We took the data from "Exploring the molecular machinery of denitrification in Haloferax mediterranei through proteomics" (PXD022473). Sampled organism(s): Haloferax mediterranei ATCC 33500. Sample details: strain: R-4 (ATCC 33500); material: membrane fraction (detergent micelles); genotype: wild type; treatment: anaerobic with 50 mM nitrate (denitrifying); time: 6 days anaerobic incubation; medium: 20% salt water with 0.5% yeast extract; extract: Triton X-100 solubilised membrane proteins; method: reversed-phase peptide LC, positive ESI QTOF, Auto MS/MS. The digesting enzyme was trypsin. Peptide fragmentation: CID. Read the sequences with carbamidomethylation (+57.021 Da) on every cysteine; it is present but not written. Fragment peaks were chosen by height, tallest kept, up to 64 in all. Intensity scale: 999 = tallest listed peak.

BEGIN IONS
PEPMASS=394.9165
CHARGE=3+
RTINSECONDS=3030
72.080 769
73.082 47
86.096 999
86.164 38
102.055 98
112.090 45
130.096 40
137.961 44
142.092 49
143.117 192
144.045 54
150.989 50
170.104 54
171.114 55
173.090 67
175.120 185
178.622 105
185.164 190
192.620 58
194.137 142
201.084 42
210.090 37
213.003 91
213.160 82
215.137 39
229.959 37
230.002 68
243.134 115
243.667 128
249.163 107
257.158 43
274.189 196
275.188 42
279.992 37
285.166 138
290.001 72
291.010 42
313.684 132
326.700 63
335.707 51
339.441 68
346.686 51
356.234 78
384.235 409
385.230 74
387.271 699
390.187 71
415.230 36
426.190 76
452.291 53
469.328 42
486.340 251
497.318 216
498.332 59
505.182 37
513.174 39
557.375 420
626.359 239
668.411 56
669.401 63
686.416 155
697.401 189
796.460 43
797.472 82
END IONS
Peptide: RQVLEAVIVR (confidence 0.99)
PTMs: none; Formula: C52H95N17O14; Share of listed intensity explained: 76%; Species: Haloferax mediterranei; Observed mass: 1181.728 Da; Order not shown by the fragments: R1-Q2
Annotation: y1 (175.12); y2 (274.19); y3 (387.27); y3²⁺ (194.14); y4 (486.34); y5 (557.38); y6 (686.42); b2 (285.17); b3 (384.24); b3²⁺ (192.62); b4 (497.32); b4²⁺ (249.16); b5 (626.36); b5²⁺ (313.68); b6 (697.40); b7 (796.46); y2-NH3 (257.16); y6-H2O (668.41); y6-NH3 (669.40); a3 (356.23); internal-AV-CO (143.12); internal-AV (171.11); internal-VL-CO (185.16); internal-VL (213.16); internal-LE-CO (215.14); internal-LE (243.13); imm V (72.08); imm L/I (86.10); imm E (102.06)